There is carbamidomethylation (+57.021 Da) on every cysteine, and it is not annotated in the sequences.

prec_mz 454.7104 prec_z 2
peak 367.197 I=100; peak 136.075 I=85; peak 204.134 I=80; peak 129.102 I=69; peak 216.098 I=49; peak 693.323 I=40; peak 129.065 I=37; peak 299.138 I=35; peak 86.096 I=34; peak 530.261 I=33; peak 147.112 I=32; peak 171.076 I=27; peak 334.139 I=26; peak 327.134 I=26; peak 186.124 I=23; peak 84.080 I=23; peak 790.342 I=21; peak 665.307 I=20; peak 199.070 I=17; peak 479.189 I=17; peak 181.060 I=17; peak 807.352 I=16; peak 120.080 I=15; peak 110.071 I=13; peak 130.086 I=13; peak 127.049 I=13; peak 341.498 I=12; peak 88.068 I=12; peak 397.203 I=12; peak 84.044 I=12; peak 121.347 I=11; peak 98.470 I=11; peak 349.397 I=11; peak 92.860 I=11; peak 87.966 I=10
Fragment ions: 367.20 [y3], 136.08 [immonium Y], 204.13 [y2], 129.10 [y1-18], 216.10 [b2], 693.32 [y5], 299.14 [int YY-28], 530.26 [y4], 147.11 [y1], 327.13 [int YY], 186.12 [y2-18], 84.08 [immonium K-17], 790.34 [y6-17], 199.07 [b2-17], 130.09 [y1-17]
Assignment: TNYYYGK (99%)
Molecular formula: C43H57N9O13
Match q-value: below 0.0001
Measured neutral mass: 907.406 Da
Order taken from the database: T1-N2

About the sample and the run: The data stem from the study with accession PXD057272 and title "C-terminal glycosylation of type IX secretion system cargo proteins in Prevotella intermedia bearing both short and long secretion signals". The sample under study is from Prevotella intermedia ATCC 25611 = DSM 20706. Protease: trypsin. Source instrument: Orbitrap Fusion Lumos.